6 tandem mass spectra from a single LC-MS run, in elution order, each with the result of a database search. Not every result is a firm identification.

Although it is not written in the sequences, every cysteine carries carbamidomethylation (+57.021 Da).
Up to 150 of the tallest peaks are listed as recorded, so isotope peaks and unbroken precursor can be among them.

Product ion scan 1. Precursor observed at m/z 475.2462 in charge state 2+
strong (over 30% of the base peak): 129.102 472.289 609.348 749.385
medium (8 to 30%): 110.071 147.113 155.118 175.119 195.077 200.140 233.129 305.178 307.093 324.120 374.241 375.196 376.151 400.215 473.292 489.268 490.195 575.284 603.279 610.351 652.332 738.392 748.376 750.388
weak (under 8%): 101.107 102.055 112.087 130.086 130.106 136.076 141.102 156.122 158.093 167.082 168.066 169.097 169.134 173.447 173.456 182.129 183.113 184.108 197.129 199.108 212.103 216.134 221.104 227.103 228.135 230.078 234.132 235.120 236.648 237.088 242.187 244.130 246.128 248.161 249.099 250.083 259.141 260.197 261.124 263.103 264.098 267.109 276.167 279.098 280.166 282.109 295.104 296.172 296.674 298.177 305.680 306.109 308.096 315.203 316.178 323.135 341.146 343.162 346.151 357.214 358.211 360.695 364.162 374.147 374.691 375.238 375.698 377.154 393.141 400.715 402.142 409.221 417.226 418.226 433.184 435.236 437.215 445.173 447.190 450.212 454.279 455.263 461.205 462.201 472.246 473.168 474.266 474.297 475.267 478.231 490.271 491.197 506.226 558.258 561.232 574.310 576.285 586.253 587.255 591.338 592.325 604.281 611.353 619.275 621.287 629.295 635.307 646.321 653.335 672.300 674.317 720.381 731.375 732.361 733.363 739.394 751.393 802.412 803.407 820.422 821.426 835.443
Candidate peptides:
1. NPEHPVTR: 99%
Fragment matches: 175.119 y1; 276.167 y2; 375.238 y3; 472.289 y4; 236.648 y4++; 609.348 y5; 305.178 y5++; 738.392 y6; 835.443 y7; 418.226 y7++; 212.103 b2; 341.146 b3; 158.093 y1-NH3; 259.141 y2-NH3; 358.211 y3-NH3; 454.279 y4-H2O; 455.263 y4-NH3; 228.135 y4-NH3++; 591.338 y5-H2O; 592.325 y5-NH3; 296.172 y5-H2O++; 720.381 y6-H2O; 360.695 y6-H2O++; 409.221 y7-H2O++; 195.077 b2-NH3; 323.135 b3-H2O; 324.120 b3-NH3; 184.108 a2; 280.166 int PVT-H2O; 298.177 int PVT; 346.151 int PEH-H2O; 364.162 int PEH; 435.236 int HPVT; 102.055 imm E; 110.071 imm H; 112.087 imm R-NH3; 296.674 y5-H2O++ iso1; 305.680 y5++ iso1; 473.292 y4 iso1; 474.297 y4 iso2; 610.351 y5 iso1; 611.353 y5 iso2; 739.394 y6 iso1

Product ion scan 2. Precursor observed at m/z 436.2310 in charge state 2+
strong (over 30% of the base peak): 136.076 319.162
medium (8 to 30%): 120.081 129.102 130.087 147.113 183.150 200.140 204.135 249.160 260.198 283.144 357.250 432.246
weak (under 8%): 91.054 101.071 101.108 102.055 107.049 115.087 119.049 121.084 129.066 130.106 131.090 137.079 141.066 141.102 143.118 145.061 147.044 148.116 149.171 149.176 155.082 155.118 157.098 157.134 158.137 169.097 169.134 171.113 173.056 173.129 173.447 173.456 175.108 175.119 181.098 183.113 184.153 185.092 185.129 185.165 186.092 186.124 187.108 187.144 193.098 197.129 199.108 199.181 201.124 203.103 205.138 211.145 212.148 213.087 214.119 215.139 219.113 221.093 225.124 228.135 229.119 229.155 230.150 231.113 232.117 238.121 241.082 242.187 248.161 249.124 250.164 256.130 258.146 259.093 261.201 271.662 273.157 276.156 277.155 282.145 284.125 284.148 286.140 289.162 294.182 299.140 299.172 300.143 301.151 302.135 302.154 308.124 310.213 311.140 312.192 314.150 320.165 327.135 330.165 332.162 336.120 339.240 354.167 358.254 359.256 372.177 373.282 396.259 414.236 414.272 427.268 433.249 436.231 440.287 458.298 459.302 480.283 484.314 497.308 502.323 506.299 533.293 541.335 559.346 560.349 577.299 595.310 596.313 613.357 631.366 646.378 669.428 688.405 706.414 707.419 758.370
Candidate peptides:
1. LYYLN[Deamidated]GK: 99%
Fragment matches: 147.113 y1; 204.135 y2; 319.162 y3; 432.246 y4; 595.310 y5; 758.370 y6; 277.155 b2; 129.102 y1-H2O; 130.087 y1-NH3; 186.124 y2-H2O; 187.108 y2-NH3; 301.151 y3-H2O; 302.135 y3-NH3; 414.236 y4-H2O; 249.160 a2; 436.231 precursor++; 145.061 int N[Deamidated]G-CO; 173.056 int N[Deamidated]G; 201.124 int LN[Deamidated]-CO; 229.119 int LN[Deamidated]; 286.140 int LN[Deamidated]G; 299.140 int YY-CO; 327.135 int YY; 101.108 imm K; 136.076 imm Y; 130.106 y1-H2O iso1; 131.090 y1-NH3 iso1; 137.079 imm Y iso1; 148.116 y1 iso1; 205.138 y2 iso1; 250.164 a2 iso1; 300.143 int YY-CO iso1; 302.154 y3-H2O iso1; 320.165 y3 iso1; 433.249 y4 iso1; 596.313 y5 iso1

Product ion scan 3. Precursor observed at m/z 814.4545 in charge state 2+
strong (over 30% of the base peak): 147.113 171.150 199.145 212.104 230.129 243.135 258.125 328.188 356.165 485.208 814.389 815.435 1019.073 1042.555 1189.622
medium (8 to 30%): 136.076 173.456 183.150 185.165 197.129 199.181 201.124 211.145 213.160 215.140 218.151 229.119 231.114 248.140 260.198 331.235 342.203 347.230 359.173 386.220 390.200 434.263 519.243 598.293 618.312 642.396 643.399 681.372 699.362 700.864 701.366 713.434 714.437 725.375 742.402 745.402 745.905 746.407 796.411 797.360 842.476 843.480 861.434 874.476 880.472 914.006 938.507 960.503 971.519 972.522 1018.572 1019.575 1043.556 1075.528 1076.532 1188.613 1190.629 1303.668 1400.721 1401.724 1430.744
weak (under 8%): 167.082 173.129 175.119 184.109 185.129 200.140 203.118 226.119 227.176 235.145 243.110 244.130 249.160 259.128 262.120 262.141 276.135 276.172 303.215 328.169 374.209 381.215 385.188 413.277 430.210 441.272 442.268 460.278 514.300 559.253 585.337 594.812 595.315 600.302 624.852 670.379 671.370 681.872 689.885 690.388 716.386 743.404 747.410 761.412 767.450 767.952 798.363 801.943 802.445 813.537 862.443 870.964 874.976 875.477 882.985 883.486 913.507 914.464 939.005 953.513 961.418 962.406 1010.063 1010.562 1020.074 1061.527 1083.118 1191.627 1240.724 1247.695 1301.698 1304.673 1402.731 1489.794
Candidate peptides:
1. IIPNFAEEAPIERK picked at isotope +1: 90%
Fragment matches: 147.113 y1; 303.215 y2; 642.396 y5; 713.434 y6; 842.476 y7; 971.519 y8; 1042.555 y9; 1189.622 y10; 1303.668 y11; 1400.721 y12; 700.864 y12++; 227.176 b2; 585.337 b5; 914.464 b8; 953.513 y8-H2O; 199.181 a2; 643.399 y5 iso1; 701.366 y12++ iso1; 714.437 y6 iso1; 843.480 y7 iso1; 972.522 y8 iso1; 1043.556 y9 iso1; 1190.629 y10 iso1; 1191.627 y10 iso2; 1304.673 y11 iso1; 1401.724 y12 iso1; 1402.731 y12 iso2

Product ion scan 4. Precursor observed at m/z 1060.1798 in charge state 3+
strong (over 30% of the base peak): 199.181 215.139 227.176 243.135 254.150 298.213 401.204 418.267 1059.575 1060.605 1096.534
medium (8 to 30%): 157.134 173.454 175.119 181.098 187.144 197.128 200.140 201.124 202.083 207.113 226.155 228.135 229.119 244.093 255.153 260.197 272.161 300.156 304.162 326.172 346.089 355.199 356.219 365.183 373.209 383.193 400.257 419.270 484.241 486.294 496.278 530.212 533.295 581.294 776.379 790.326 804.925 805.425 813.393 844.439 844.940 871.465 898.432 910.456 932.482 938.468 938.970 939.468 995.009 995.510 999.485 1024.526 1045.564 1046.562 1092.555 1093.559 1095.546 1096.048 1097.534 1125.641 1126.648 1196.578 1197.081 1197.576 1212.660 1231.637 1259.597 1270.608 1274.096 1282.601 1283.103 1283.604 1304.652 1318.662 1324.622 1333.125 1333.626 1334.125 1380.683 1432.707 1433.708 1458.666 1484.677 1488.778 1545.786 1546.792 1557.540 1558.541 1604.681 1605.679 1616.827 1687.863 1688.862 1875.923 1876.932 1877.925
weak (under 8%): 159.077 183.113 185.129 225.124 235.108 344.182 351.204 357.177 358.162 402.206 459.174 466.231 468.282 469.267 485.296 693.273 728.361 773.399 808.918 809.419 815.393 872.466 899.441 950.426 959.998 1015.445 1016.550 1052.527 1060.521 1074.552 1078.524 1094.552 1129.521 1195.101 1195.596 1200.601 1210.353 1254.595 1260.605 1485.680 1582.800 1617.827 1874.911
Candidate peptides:
1. GTIELTGDSDSNIGMAALNSGEIRNEN[Deamidated]GTIK: 99%
Fragment matches: 260.197 y2; 418.267 y4; 533.295 y5; 776.379 y7; 932.482 y8; 1045.564 y9; 1231.637 y11; 1318.662 y12; 1432.707 y13; 1545.786 y14; 773.399 y14++; 1616.827 y15; 808.918 y15++; 1687.863 y16; 844.439 y16++; 1875.923 y18; 938.468 y18++; 995.009 y19++; 1095.546 y21++; 1196.578 y23++; 1282.601 y25++; 1333.125 y26++; 159.077 b2; 272.161 b3; 401.204 b4; 400.257 y4-H2O; 201.124 y4-NH3++; 1274.096 y25-NH3++; 1324.622 y26-NH3++; 254.150 b3-H2O; 383.193 b4-H2O; 496.278 b5-H2O; 373.209 a4; 300.156 int GEI; 326.172 int TIE-H2O; 344.182 int TIE; 356.219 int IEL; 255.153 b3-H2O iso1; 402.206 b4 iso1; 419.270 y4 iso1; 809.419 y15++ iso1; 844.940 y16++ iso1; 938.970 y18++ iso1; 939.468 y18++ iso2; 995.510 y19++ iso1; 1046.562 y9 iso1; 1096.048 y21++ iso1; 1197.081 y23++ iso1; 1197.576 y23++ iso2; 1283.103 y25++ iso1; 1283.604 y25++ iso2; 1333.626 y26++ iso1; 1334.125 y26++ iso2; 1433.708 y13 iso1; 1546.792 y14 iso1; 1617.827 y15 iso1; 1688.862 y16 iso1; 1876.932 y18 iso1; 1877.925 y18 iso2

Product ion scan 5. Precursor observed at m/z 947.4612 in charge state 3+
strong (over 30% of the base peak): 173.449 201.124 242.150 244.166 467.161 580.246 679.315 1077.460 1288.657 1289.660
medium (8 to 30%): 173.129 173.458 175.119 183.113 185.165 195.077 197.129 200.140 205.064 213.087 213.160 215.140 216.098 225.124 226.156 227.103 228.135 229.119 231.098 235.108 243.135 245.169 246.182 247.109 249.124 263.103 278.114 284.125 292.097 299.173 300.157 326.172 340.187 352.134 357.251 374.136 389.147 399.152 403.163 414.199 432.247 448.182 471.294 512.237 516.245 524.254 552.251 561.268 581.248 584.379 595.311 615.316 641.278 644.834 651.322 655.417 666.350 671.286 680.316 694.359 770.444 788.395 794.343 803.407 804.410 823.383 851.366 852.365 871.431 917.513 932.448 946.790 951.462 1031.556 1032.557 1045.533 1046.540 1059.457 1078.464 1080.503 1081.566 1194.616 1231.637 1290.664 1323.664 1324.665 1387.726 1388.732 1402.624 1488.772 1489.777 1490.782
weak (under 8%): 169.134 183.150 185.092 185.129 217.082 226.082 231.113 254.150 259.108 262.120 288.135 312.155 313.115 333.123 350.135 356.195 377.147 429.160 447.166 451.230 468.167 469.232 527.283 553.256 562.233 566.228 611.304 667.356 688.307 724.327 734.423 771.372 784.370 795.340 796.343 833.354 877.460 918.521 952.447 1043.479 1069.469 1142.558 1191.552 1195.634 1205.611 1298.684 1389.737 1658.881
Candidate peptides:
1. LQNSMNIFSM[Oxidation]GLTVGSVLEHAYGEVK: 90%
Fragment matches: 246.182 y2; 432.247 y4; 595.311 y5; 666.350 y6; 803.407 y7; 932.448 y8; 1045.533 y9; 1231.637 y11; 1288.657 y12; 644.834 y12++; 1387.726 y13; 1488.772 y14; 1658.881 y16; 242.150 b2; 356.195 b3; 688.307 b6; 225.124 b2-NH3; 671.286 b6-NH3; 784.370 b7-NH3; 667.356 y6 iso1; 804.410 y7 iso1; 1046.540 y9 iso1; 1289.660 y12 iso1; 1290.664 y12 iso2; 1388.732 y13 iso1; 1389.737 y13 iso2; 1489.777 y14 iso1; 1490.782 y14 iso2

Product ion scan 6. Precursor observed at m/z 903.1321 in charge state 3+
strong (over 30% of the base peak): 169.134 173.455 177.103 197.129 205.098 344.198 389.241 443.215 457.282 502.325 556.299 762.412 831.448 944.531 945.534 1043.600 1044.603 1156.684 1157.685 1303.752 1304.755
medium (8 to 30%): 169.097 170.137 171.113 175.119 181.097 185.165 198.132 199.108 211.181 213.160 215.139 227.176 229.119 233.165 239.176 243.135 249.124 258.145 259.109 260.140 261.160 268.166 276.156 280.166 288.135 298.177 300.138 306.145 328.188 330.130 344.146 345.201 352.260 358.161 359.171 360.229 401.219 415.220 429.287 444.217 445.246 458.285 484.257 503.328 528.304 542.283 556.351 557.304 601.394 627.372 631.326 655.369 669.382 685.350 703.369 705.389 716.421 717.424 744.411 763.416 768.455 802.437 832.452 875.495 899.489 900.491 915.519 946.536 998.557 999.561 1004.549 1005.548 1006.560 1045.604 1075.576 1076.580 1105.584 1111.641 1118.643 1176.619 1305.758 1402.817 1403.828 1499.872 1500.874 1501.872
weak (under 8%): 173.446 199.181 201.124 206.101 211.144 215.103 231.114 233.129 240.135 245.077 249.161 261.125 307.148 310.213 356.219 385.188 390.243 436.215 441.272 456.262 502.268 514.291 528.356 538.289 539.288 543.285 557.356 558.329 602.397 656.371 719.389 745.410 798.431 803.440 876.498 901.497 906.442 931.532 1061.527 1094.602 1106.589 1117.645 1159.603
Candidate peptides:
1. GVGSKQN[Deamidated]FELLEDLATEIGGIVSSSR: 65%
2. GVGSKQNFELLEDLATEIGGIVSSSR picked at isotope +1: 10%
3. GVGSKQ[Deamidated]NFELLEDLATEIGGIVSSSR: 10%
Fragment matches (first sequence): 175.119 y1; 436.215 y4; 705.389 y7; 762.412 y8; 875.495 y9; 1105.584 y11; 1176.619 y12; 1061.527 b10; 1159.603 y12-NH3; 539.288 b6-H2O; 763.416 y8 iso1; 876.498 y9 iso1; 1106.589 y11 iso1

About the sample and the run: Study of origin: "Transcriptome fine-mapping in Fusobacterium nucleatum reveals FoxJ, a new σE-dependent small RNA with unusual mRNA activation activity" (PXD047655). Organism of origin: Fusobacterium nucleatum subsp. nucleatum ATCC 23726. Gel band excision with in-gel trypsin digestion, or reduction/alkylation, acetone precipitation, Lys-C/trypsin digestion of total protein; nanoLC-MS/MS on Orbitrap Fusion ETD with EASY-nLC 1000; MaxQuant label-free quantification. The sample was digested using trypsin. The measurements used Orbitrap Fusion as the mass spectrometer and HCD for fragmentation.